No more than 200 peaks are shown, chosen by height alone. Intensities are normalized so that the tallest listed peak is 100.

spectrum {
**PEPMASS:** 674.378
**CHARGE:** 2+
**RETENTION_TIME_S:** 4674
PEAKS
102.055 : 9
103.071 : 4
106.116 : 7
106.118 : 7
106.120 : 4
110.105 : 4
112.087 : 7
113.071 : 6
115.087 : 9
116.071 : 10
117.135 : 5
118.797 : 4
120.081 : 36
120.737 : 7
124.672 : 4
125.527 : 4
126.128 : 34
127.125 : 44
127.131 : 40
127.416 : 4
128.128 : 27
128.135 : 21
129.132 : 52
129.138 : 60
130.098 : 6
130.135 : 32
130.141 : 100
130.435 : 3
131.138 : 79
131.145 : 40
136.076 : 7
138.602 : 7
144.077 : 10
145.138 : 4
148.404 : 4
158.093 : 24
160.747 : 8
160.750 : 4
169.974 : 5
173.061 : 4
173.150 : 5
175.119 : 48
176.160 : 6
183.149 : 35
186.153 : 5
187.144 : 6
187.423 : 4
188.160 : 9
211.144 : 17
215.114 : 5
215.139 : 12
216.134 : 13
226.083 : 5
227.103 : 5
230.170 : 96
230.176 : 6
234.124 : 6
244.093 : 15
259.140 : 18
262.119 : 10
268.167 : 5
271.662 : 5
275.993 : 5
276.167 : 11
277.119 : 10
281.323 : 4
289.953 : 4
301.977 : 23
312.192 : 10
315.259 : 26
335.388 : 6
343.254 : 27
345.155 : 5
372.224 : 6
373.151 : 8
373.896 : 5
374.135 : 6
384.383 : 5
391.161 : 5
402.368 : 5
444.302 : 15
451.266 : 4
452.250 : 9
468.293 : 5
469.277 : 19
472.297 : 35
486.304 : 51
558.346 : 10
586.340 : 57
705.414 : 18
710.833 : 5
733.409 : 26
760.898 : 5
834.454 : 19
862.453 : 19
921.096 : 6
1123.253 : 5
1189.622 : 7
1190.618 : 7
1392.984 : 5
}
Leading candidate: [+229.1629]-LENFEPLTR [0.99]
Chemical formula: C58[13C]4H99N14[15N]O18
Calculated monoisotopic mass: 1346.7397 Da
Cleavages seen: 7 of 8
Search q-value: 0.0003
Species: Drosophila melanogaster
Precursor neutral mass: 1346.741 Da
Stretches of unproven order: P6-L7
Annotation:
* 175.119 = y1
* 276.167 = y2
* 486.304 = y4
* 343.254 = b1
* 472.297 = b2
* 586.340 = b3
* 733.409 = b4
* 862.453 = b5
* 158.093 = y1-NH3
* 259.140 = y2-NH3
* 372.224 = y3-NH3
* 468.293 = y4-H2O
* 469.277 = y4-NH3
* 315.259 = a1
* 444.302 = a2
* 558.346 = a3
* 705.414 = a4
* 834.454 = a5
* 183.149 = int(PL-CO)
* 187.144 = int(LT-CO)
* 211.144 = int(PL)
* 215.139 = int(LT)
* 226.083 = int(EN-H2O)
* 227.103 = int(EP)
* 234.124 = int(NF-CO)
* 244.093 = int(EN)
* 262.119 = int(NF)
* 277.119 = int(FE)
* 312.192 = int(PLT)
* 373.151 = int(ENF-H2O)
* 391.161 = int(ENF)
* 102.055 = Imm-E
* 112.087 = Imm-R-NH3
* 120.081 = Imm-F
* 230.170 = intact tag
* 126.128 = tag reporter
* 127.125 = tag reporter
* 127.131 = tag reporter
* 128.128 = tag reporter
* 128.135 = tag reporter
* 129.132 = tag reporter
* 129.138 = tag reporter
* 130.135 = tag reporter
* 130.141 = tag reporter
* 131.138 = tag reporter
* 131.145 = tag reporter

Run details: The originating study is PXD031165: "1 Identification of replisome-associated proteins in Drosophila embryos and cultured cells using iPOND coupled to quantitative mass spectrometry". Source species: Drosophila melanogaster. Sample conditions: material: whole embryos; time: 3-5 h after egg laying (post-MZT); extract: iPOND streptavidin pull-down of EdU-labelled nascent chromatin; multiplexed conditions: EdU pulse and thymidine chase replicates. Proteins were subjected to digestion with trypsin. These are HCD spectra.